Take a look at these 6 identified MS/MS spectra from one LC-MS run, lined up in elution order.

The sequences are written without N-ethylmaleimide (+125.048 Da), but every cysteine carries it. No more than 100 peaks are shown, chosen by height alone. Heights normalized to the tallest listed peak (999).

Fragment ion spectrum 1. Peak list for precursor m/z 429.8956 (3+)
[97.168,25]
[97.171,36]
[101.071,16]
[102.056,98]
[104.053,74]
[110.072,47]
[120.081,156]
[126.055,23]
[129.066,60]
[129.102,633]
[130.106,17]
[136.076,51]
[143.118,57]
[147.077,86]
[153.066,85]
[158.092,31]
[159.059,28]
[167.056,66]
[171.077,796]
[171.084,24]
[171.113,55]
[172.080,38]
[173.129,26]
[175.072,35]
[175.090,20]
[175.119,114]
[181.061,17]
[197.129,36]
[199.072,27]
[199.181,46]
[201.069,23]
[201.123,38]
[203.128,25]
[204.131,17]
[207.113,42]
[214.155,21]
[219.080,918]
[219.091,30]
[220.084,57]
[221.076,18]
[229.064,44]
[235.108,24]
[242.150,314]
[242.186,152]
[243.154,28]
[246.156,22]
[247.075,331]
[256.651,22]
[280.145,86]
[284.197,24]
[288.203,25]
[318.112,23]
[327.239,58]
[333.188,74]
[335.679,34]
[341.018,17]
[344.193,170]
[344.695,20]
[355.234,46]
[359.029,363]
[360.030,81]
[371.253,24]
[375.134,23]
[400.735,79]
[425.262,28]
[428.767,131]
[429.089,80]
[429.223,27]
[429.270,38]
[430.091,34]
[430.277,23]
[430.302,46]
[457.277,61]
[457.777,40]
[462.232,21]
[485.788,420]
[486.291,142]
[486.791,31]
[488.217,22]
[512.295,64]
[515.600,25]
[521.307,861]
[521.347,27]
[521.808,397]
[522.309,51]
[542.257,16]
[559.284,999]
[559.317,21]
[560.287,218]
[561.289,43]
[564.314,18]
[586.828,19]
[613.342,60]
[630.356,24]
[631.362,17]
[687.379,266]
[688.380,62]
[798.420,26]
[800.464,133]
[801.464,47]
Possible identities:
* DMAGLLKPESAR - 99%
Peak identities: 175.119 y1+ | 246.156 y2+ | 333.188 y3+ | 462.232 y4+ | 559.284 y5+ | 280.145 y5++ | 687.379 y6+ | 344.193 y6++ | 800.464 y7+ | 400.735 y7++ | 457.277 y8++ | 485.788 y9++ | 521.307 y10++ | 586.828 y11++ | 247.075 b2+ | 318.112 b3+ | 375.134 b4+ | 488.217 b5+ | 158.092 y1-NH3+ | 542.257 y5-NH3+ | 335.679 y6-NH3++ | 229.064 b2-H2O+ | 219.080 a2+ | 101.071 int. AG-CO | 129.066 int. AG | 143.118 int. GL-CO | 171.113 int. GL | 242.150 int. AGL | 242.186 int. LK | 284.197 int. GLL | 355.234 int. AGLL | 102.056 imm. E | 104.053 imm. M | 220.084 a2+ iso1 | 243.154 int. AGL iso1 | 344.695 y6++ iso1 | 457.777 y8++ iso1 | 486.291 y9++ iso1 | 486.791 y9++ iso2 | 521.808 y10++ iso1 | 522.309 y10++ iso2 | 560.287 y5+ iso1 | 561.289 y5+ iso2 | 688.380 y6+ iso1 | 801.464 y7+ iso1
Likely co-fragmented peptide: SSFDKNLENATSHLR [z=4] - 175.072 b2+ | 288.203 y2+ | 425.262 y3+ | 512.295 y4+ | 613.342 y5+ | 798.420 y7+

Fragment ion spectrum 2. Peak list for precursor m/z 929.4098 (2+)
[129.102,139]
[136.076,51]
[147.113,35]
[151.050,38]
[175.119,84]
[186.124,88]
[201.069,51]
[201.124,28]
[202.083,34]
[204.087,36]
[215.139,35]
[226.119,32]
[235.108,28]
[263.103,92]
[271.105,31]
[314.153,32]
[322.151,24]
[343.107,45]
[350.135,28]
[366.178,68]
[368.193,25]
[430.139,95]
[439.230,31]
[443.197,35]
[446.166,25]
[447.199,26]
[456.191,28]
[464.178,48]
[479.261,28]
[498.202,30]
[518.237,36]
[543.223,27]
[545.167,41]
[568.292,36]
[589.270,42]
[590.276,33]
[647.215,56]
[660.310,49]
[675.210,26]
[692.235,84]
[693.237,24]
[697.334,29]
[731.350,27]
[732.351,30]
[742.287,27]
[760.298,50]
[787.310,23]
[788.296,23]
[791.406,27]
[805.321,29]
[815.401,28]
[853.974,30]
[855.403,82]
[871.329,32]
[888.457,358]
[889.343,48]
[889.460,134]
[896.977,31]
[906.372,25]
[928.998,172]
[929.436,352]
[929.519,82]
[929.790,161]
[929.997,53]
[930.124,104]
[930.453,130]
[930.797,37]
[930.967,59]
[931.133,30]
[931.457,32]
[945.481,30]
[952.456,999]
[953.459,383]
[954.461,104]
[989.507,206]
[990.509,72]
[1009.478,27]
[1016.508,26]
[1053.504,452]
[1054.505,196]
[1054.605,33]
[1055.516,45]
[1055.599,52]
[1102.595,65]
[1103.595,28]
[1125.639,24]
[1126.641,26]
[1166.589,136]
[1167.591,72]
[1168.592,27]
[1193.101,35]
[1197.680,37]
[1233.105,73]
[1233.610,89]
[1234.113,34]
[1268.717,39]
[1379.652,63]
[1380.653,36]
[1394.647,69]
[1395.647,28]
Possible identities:
* FDSNCITPGTEFM[Oxidation]VR - 99%
Peak identities: 175.119 y1+ | 568.292 y4+ | 697.334 y5+ | 855.403 y7+ | 952.456 y8+ | 1053.504 y9+ | 1166.589 y10+ | 1394.647 y11+ | 263.103 b2+ | 350.135 b3+ | 464.178 b4+ | 692.235 b5+ | 805.321 b6+ | 906.372 b7+ | 791.406 y7-CH4SO+ | 888.457 y8-CH4SO+ | 989.507 y9-CH4SO+ | 1102.595 y10-CH4SO+ | 446.166 b4-H2O+ | 675.210 b5-NH3+ | 787.310 b6-H2O+ | 788.296 b6-NH3+ | 889.343 b7-NH3+ | 235.108 a2+ | 202.083 int. SN | 215.139 int. IT | 343.107 int. NC | 430.139 int. SNC | 443.197 int. CIT | 456.191 int. NCI | 543.223 int. SNCI | 545.167 int. DSNC | 693.237 b5+ iso1 | 889.460 y8-CH4SO+ iso1 | 953.459 y8+ iso1 | 954.461 y8+ iso2 | 990.509 y9-CH4SO+ iso1 | 1054.505 y9+ iso1 | 1055.516 y9+ iso2 | 1103.595 y10-CH4SO+ iso1 | 1167.591 y10+ iso1 | 1168.592 y10+ iso2 | 1395.647 y11+ iso1
Likely co-fragmented peptide: VEHISEFELTSYTFR [z=2] - 366.178 b3+ | 479.261 b4+ | 1016.508 y8+ | 1379.652 y11+

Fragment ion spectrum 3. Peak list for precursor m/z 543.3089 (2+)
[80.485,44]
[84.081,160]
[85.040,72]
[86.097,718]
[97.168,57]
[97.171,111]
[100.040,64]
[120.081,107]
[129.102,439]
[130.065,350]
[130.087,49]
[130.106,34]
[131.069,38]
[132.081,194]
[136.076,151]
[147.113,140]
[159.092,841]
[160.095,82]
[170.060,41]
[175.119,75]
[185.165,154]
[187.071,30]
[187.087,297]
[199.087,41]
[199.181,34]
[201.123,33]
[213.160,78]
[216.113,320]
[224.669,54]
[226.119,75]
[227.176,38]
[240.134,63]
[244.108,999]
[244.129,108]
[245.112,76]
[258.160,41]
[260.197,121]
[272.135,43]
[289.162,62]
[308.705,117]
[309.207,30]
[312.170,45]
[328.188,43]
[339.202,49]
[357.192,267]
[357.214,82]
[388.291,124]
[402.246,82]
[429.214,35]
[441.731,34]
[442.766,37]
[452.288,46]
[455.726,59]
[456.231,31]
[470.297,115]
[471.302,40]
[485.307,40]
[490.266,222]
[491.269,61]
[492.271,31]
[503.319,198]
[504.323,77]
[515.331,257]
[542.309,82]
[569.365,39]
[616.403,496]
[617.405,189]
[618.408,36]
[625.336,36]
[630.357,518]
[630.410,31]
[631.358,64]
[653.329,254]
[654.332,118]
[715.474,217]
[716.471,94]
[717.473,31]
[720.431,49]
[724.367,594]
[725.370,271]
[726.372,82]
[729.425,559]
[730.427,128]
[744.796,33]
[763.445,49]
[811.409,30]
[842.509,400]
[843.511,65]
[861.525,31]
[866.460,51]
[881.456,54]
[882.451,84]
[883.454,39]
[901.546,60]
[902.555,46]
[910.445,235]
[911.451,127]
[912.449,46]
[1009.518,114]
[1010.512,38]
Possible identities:
* GWLVDLINR - 99%
Peak identities: 175.119 y1+ | 289.162 y2+ | 402.246 y3+ | 515.331 y4+ | 630.357 y5+ | 729.425 y6+ | 842.509 y7+ | 244.108 b2+ | 357.192 b3+ | 272.135 y2-NH3+ | 216.113 a2+ | 185.165 int. LV-CO | 199.181 int. LI-CO | 213.160 int. LV | 227.176 int. LI | 328.188 int. LVD | 86.097 imm. L/I | 159.092 imm. W | 160.095 imm. W iso1 | 245.112 b2+ iso1 | 631.358 y5+ iso1 | 730.427 y6+ iso1 | 843.511 y7+ iso1

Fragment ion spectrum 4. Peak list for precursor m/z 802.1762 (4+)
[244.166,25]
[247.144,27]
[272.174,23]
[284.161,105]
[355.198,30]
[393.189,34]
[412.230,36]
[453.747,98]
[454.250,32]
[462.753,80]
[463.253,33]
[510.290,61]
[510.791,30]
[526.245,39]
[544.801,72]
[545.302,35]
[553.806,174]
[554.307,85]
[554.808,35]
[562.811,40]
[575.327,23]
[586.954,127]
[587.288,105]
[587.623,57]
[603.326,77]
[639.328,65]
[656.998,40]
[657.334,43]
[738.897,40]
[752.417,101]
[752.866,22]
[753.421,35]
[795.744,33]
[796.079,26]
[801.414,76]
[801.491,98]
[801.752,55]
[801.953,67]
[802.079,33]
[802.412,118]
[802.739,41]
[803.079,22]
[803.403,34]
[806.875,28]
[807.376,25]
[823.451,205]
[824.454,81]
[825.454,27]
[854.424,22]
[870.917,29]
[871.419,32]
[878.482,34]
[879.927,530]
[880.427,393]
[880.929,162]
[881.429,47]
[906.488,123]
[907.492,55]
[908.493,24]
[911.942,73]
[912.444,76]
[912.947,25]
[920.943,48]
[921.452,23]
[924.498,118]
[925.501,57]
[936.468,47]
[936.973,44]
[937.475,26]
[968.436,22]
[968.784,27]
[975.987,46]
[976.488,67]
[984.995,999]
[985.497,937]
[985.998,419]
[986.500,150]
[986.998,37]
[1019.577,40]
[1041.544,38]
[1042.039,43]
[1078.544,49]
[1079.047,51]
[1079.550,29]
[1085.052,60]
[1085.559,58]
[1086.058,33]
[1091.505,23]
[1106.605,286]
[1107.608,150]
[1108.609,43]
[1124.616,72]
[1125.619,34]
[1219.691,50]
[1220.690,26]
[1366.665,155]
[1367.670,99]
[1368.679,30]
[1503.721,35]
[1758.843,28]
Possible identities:
* M[Oxidation]AAHVLLATLSIPLPSAHPEFDRFIEADK - 99%
Peak identities: 878.482 y7+ | 1366.665 y11+ | 1503.721 y12+ | 1758.843 y15+ | 879.927 y15++ | 586.954 y15+++ | 936.468 y16++ | 984.995 y17++ | 656.998 y17+++ | 1041.544 y18++ | 1085.052 y19++ | 526.245 b5+ | 639.328 b6+ | 752.417 b7+ | 823.451 b8+ | 412.230 b8++ | 924.498 b9+ | 462.753 b9++ | 1124.616 b11+ | 562.811 b11++ | 870.917 y15-H2O++ | 975.987 y17-H2O++ | 575.327 b6-CH4SO+ | 906.488 b9-H2O+ | 453.747 b9-H2O++ | 1019.577 b10-H2O+ | 510.290 b10-H2O++ | 1106.605 b11-H2O+ | 553.806 b11-H2O++ | 1219.691 b12-H2O+ | 393.189 int. PSAH | 603.326 int. PLPSAH | 454.250 b9-H2O++ iso1 | 463.253 b9++ iso1 | 510.791 b10-H2O++ iso1 | 554.307 b11-H2O++ iso1 | 554.808 b11-H2O++ iso2 | 587.288 y15+++ iso1 | 587.623 y15+++ iso2 | 657.334 y17+++ iso1 | 753.421 b7+ iso1 | 824.454 b8+ iso1 | 825.454 b8+ iso2 | 871.419 y15-H2O++ iso1 | 880.427 y15++ iso1 | 880.929 y15++ iso2 | 881.429 y15++ iso3 | 907.492 b9-H2O+ iso1 | 908.493 b9-H2O+ iso2 | 925.501 b9+ iso1 | 936.973 y16++ iso1 | 937.475 y16++ iso2 | 976.488 y17-H2O++ iso1 | 985.497 y17++ iso1 | 985.998 y17++ iso2 | 986.500 y17++ iso3 | 1042.039 y18++ iso1 | 1085.559 y19++ iso1 | 1086.058 y19++ iso2 | 1107.608 b11-H2O+ iso1 | 1108.609 b11-H2O+ iso2 | 1125.619 b11+ iso1 | 1220.690 b12-H2O+ iso1 | 1367.670 y11+ iso1 | 1368.679 y11+ iso2

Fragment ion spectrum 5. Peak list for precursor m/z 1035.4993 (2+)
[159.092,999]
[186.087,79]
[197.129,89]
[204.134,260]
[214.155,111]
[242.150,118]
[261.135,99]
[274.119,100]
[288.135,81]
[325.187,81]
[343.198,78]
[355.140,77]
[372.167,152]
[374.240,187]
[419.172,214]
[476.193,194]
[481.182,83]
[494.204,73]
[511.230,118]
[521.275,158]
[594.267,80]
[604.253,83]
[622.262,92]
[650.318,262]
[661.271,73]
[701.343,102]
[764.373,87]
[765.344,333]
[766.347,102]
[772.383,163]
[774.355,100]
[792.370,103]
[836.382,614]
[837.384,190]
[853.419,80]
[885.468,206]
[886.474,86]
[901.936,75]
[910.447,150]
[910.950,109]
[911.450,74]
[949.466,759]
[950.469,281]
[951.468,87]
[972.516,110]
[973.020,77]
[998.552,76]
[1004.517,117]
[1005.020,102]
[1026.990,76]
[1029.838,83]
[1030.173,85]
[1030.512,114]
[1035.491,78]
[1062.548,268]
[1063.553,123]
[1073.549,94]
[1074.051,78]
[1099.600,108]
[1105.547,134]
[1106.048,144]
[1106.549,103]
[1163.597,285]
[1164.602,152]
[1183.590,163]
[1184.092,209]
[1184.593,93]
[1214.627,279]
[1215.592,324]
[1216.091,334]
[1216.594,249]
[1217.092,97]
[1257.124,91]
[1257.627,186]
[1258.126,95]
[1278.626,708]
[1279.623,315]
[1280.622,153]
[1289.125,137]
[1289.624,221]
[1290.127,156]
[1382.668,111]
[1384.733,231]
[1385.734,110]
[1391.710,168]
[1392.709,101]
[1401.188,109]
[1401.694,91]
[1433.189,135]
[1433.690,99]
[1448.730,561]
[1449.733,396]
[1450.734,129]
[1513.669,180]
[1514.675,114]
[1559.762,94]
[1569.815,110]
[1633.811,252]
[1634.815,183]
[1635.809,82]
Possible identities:
* YSWGQGIDTILADEM[Oxidation]GLGK - 99%
Peak identities: 204.134 y2+ | 374.240 y4+ | 521.275 y5+ | 650.318 y6+ | 765.344 y7+ | 836.382 y8+ | 949.466 y9+ | 1062.548 y10+ | 1163.597 y11+ | 1278.626 y12+ | 1391.710 y13+ | 1448.730 y14+ | 1633.811 y16+ | 910.447 y17++ | 494.204 b4+ | 622.262 b5+ | 792.370 b7+ | 701.343 y7-CH4SO+ | 772.383 y8-CH4SO+ | 885.468 y9-CH4SO+ | 998.552 y10-CH4SO+ | 1099.600 y11-CH4SO+ | 1214.627 y12-CH4SO+ | 1384.733 y14-CH4SO+ | 1559.762 y15-NH3+ | 1569.815 y16-CH4SO+ | 901.936 y17-NH3++ | 419.172 b3-H2O+ | 476.193 b4-H2O+ | 604.253 b5-H2O+ | 661.271 b6-H2O+ | 774.355 b7-H2O+ | 594.267 a5+ | 764.373 a7+ | 1035.491 precursor++ | 186.087 int. GQ | 274.119 int. SW | 372.167 int. WGQ | 159.092 imm. W | 766.347 y7+ iso1 | 837.384 y8+ iso1 | 886.474 y9-CH4SO+ iso1 | 910.950 y17++ iso1 | 911.450 y17++ iso2 | 950.469 y9+ iso1 | 951.468 y9+ iso2 | 1063.553 y10+ iso1 | 1164.602 y11+ iso1 | 1279.623 y12+ iso1 | 1280.622 y12+ iso2 | 1385.734 y14-CH4SO+ iso1 | 1392.709 y13+ iso1 | 1449.733 y14+ iso1 | 1450.734 y14+ iso2 | 1634.815 y16+ iso1 | 1635.809 y16+ iso2

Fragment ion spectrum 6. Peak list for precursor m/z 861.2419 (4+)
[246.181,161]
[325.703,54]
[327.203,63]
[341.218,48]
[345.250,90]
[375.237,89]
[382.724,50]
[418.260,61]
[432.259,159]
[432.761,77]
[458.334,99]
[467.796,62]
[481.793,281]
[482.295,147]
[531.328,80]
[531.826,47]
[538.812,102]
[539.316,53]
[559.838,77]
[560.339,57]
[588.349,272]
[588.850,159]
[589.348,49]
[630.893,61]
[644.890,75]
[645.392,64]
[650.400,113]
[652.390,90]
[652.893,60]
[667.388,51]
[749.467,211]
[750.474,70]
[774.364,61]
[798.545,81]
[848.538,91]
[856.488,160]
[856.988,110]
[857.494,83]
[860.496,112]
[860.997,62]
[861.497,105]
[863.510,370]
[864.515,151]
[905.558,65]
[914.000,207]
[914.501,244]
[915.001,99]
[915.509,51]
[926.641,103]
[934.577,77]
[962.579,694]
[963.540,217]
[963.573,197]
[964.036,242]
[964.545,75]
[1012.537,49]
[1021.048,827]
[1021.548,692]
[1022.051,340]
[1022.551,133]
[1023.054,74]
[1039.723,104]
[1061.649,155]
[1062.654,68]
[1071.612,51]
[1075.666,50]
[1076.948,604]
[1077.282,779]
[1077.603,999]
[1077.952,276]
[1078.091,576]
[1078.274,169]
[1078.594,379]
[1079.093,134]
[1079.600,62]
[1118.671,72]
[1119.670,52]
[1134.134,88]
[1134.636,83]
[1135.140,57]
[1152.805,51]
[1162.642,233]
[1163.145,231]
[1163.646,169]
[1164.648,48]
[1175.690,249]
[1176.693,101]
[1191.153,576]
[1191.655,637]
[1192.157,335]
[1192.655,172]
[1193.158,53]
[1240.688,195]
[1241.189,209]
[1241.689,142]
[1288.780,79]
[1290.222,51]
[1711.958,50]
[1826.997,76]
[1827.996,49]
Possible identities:
* VNPSRLPVVVGGLLDVDCSEDIIKNLILVVK - 99%
Peak identities: 246.181 y2+ | 345.250 y3+ | 458.334 y4+ | 798.545 y7+ | 926.641 y8+ | 1039.723 y9+ | 1152.805 y10+ | 1711.958 y14+ | 856.488 y14++ | 1826.997 y15+ | 914.000 y15++ | 963.540 y16++ | 1021.048 y17++ | 1134.134 y19++ | 1162.642 y20++ | 1191.153 y21++ | 1240.688 y22++ | 1290.222 y23++ | 1076.948 y29+++ | 667.388 b6+ | 382.724 b7++ | 863.510 b8+ | 432.259 b8++ | 962.579 b9+ | 481.793 b9++ | 1061.649 b10+ | 531.328 b10++ | 1118.671 b11+ | 559.838 b11++ | 1175.690 b12+ | 588.349 b12++ | 1288.780 b13+ | 644.890 b13++ | 1012.537 y17-NH3++ | 934.577 a9+ | 327.203 int. VGGL | 341.218 int. NLI | 650.400 int. PSRLPV | 432.761 b8++ iso1 | 482.295 b9++ iso1 | 531.826 b10++ iso1 | 560.339 b11++ iso1 | 588.850 b12++ iso1 | 589.348 b12++ iso2 | 645.392 b13++ iso1 | 856.988 y14++ iso1 | 857.494 y14++ iso2 | 864.515 b8+ iso1 | 914.501 y15++ iso1 | 915.001 y15++ iso2 | 915.509 y15++ iso3 | 963.573 b9+ iso1 | 964.036 y16++ iso1 | 964.545 y16++ iso2 | 1021.548 y17++ iso1 | 1022.051 y17++ iso2 | 1022.551 y17++ iso3 | 1062.654 b10+ iso1 | 1077.282 y29+++ iso1 | 1119.670 b11+ iso1 | 1134.636 y19++ iso1 | 1135.140 y19++ iso2 | 1163.145 y20++ iso1 | 1163.646 y20++ iso2 | 1176.693 b12+ iso1 | 1191.655 y21++ iso1 | 1192.157 y21++ iso2 | 1192.655 y21++ iso3 | 1241.189 y22++ iso1 | 1241.689 y22++ iso2 | 1827.996 y15+ iso1

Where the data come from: This sample is of Drosophila melanogaster origin. S2R+ cells depleted by dsRNA over 6 days, MG132 for 6 h before RIPA lysis; SILAC heavy/light lysates mixed 1:1, in-gel trypsin digestion, C18 StageTips; LC-MS/MS on Q Exactive Plus, MaxQuant quantification. Digested with trypsin. Instrument and fragmentation method: Q Exactive Plus, HCD.